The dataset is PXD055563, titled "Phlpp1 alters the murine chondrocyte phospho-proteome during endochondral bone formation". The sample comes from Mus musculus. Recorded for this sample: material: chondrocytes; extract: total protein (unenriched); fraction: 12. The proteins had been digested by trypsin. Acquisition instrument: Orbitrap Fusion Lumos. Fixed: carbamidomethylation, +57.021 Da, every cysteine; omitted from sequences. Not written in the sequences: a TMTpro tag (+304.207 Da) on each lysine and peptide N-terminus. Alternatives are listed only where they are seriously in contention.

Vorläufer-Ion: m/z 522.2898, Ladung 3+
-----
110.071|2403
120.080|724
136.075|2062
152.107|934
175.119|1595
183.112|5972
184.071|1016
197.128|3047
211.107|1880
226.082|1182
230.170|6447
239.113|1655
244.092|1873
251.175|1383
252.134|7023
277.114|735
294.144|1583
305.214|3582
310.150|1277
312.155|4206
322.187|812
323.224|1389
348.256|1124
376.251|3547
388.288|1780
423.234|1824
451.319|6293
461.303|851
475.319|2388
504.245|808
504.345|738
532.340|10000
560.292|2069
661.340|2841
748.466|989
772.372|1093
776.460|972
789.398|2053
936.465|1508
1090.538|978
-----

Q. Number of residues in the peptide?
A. Peptide length = 11 residues.

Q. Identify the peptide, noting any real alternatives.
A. AVGPFQTHTFR 0.99

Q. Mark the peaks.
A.
b3	532.340
whole tag	305.214
b1	376.251
y5	661.340
imm. H	110.071
b2	475.319
y4	560.292
y6	789.398
y3	423.234
y1	175.119
y7	936.465
a1	348.256
y6-NH3	772.372
a5	748.466
y9	1090.538
b5	776.460
y2	322.187
a3	504.345
imm. F	120.080

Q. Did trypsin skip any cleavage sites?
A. Zero missed sites.

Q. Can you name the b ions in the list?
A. b1, b2, b3 and b5.